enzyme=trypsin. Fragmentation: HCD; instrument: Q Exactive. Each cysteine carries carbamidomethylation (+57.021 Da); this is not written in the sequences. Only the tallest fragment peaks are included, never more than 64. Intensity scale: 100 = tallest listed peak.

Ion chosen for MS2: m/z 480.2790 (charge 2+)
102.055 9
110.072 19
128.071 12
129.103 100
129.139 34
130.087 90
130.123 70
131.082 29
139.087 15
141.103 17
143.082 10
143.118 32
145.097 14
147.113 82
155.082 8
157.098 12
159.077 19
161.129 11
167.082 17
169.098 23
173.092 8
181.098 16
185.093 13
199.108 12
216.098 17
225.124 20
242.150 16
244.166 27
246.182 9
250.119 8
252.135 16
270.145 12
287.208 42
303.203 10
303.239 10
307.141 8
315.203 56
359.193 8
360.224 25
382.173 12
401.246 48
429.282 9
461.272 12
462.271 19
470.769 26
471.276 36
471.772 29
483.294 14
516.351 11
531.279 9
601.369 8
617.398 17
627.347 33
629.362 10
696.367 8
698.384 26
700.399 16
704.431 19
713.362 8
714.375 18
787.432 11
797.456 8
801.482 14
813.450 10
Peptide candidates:
#1 SATVQINVK, probability 0.95
PTMs: none
Precursor mass error: -1.4 ppm
Intensity explained: 38%
Backbone bonds with an ion: 5 of 8
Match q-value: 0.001
Observed mass: 958.543 Da
Order not fixed by the main ion series: S1-A2, T3-V4, Q5-I6
Peak labels:
| m/z | ion |
|---|---|
| 129.103 | y(1)-H2O |
| 130.087 | y(1)-NH3 |
| 147.113 | y(1) |
| 401.246 | y(7)^2 |
| 471.276 | prec-H2O^2 |
| 131.082 | a(2) |
| 471.772 | prec-NH3^2 |
| 360.224 | y(3) |
| 159.077 | b(2) |
| 714.375 | b(7) |
| 801.482 | y(7) |
| 813.450 | b(8) |
| 246.182 | y(2) |
| 601.369 | y(5) |
| 359.193 | b(4) |
| 696.367 | b(7)-H2O |